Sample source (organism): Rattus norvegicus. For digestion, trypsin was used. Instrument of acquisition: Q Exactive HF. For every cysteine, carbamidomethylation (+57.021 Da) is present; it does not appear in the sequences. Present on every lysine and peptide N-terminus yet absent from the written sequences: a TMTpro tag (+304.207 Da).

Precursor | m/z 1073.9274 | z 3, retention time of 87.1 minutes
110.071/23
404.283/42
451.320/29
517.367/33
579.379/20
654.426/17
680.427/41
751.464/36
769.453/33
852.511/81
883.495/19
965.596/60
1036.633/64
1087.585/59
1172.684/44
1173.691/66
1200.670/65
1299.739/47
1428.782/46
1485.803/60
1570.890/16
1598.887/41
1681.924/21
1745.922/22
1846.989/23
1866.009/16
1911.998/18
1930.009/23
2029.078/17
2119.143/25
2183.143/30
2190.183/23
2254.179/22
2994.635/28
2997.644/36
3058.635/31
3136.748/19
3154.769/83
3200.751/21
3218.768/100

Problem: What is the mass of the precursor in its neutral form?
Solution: Using (m/z − 1.00728) × 3, the mass is 3218.760 Da.

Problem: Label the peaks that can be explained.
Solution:
* 451.320 = y1 +K
* 579.379 = y2 +Q
* 680.427 = y3 +T
* 751.464 = y4 +A
* 852.511 = y5 +T
* 965.596 = y6 +I
* 1036.633 = y7 +A
* 1173.691 = y8 +H
* 404.283 = b1 +V
* 517.367 = b2 +I
* 654.426 = b3 +H
* 769.453 = b4 +D
* 883.495 = b5 +N
* 1087.585 = b7 +FG
* 1200.670 = b8 +I
* 1299.739 = b9 +V
* 1428.782 = b10 +E
* 1485.803 = b11 +G
* 1598.887 = b12 +L
* 1745.922 = b13 +M(+15.99)
* 1681.924 = b13-CH4SO
* 1930.009 = b15-H2O
* 2029.078 = b16-H2O
* 1570.890 = a12
* 110.071 = imm H

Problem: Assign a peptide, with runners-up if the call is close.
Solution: VIHDNFGIVEGLM(+15.99)TTVHAITATQK (prob. 99%)

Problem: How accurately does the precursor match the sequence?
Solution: The theoretical m/z is 1073.9279, which gives an error of -0.5 ppm.

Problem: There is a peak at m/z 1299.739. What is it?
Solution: Peak at m/z 1299.739, assigned b9: the first 9 residues (VIHDNFGIV), charge 1+.

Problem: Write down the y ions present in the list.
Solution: y1, y2, y3, y4, y5, y6, y7 and y8.

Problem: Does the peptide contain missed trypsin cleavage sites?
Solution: There are none.